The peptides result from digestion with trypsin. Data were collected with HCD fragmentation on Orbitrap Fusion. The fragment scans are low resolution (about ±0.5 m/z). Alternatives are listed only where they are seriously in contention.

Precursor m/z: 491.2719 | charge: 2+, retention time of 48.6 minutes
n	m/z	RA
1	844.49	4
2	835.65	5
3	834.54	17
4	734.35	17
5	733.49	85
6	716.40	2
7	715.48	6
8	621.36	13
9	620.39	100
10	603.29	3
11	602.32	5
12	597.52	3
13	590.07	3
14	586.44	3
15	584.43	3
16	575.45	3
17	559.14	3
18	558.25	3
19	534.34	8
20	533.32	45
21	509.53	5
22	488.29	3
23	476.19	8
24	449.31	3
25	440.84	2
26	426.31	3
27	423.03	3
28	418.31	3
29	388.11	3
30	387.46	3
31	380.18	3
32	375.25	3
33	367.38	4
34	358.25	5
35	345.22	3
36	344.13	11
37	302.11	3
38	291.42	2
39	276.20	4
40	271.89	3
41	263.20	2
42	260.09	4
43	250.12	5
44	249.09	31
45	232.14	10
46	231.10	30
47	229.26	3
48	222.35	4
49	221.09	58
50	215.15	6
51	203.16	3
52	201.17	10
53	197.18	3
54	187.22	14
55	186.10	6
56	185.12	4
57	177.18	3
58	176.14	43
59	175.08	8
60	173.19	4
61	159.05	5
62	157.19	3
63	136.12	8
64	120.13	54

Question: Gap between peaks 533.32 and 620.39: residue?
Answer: The gap amounts to 87.07; the matching residue is serine (S) at residue mass 87.03.

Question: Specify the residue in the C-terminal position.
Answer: Arginine (R)

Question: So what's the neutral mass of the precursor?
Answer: The expression (m/z − 1.00728) × 2 evaluates to 980.529 Da.

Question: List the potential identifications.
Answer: {"FTLSGSLTR": 0.99}

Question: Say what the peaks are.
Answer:
y(1)-H2O 157.19
y(1) 175.08
a(2) 221.09
b(2)-H2O 231.10
b(2) 249.09
y(2) 276.20
b(3)-H2O 344.13
b(4) 449.31
b(5)-H2O 488.29
y(5) 533.32
y(5) M+1 534.34
y(6)-H2O 602.32
y(6) 620.39
y(6) M+1 621.36
y(7)-H2O 715.48
y(7) 733.49
y(7) M+1 734.35
y(8) 834.54
y(8) M+1 835.65

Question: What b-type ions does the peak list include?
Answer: b2 and b4.

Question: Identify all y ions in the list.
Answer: y1, y2, y5, y6, y7 and y8.